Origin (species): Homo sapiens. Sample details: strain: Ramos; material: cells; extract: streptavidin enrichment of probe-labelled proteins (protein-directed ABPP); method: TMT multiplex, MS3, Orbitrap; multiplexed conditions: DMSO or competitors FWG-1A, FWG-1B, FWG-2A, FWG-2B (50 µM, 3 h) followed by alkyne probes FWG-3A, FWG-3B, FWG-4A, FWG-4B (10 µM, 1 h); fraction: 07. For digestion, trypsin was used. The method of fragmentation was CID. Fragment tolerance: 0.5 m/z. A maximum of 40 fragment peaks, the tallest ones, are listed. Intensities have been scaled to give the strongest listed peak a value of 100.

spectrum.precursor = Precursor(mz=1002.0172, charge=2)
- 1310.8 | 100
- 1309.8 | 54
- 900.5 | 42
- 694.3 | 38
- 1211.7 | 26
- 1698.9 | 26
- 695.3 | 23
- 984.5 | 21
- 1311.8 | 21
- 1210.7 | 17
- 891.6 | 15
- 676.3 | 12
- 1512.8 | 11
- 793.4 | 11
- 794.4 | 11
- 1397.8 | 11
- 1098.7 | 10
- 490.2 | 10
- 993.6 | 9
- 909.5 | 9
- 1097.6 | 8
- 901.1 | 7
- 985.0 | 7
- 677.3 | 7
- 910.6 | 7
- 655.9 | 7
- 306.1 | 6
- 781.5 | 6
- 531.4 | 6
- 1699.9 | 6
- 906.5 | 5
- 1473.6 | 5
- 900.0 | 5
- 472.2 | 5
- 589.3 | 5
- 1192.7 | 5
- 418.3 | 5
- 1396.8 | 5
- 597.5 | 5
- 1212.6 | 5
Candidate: [TMTpro]-LLSYQTSLVSDGETW
Estimated probability: 99%
Calculated mass: 2002.0220 Da
Mass error: -1.1 ppm
Matched intensity: 35%
Bond coverage: 9 of 14
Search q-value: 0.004
From protein: D-3-phosphoglycerate dehydrogenase (PHGDH, O43175)
Residues: 492-506
Termini: one end was not made by the enzyme
Order not shown by the fragments: S3-Y4, T6-S7, D11-E13, T14-W15
Peaks accounted for:
- 1310.8 | 100 ?
- 1309.8 | 54 b9+
- 900.5 | 42 ?
- 694.3 | 38 y6+
- 1211.7 | 26 ?
- 1698.9 | 26 ?
- 695.3 | 23 ?
- 984.5 | 21 ?
- 1311.8 | 21 ?
- 1210.7 | 17 b8+
- 891.6 | 15 b5-H2O+
- 676.3 | 12 y6-H2O+
- 1512.8 | 11 ?
- 793.4 | 11 y7+
- 794.4 | 11 ?
- 1397.8 | 11 ?
- 1098.7 | 10 ?
- 490.2 | 10 ?
- 993.6 | 9 ?
- 909.5 | 9 b5+
- 1097.6 | 8 b7+
- 901.1 | 7 ?
- 985.0 | 7 ?
- 677.3 | 7 ?
- 910.6 | 7 ?
- 655.9 | 7 ?
- 306.1 | 6 y2+
- 781.5 | 6 b4+
- 531.4 | 6 b2+
- 1699.9 | 6 ?
- 906.5 | 5 y8+
- 1473.6 | 5 ?
- 900.0 | 5 ?
- 472.2 | 5 ?
- 589.3 | 5 y5-H2O+
- 1192.7 | 5 b8-H2O+
- 418.3 | 5 b1+
- 1396.8 | 5 b10+
- 597.5 | 5 ?
- 1212.6 | 5 ?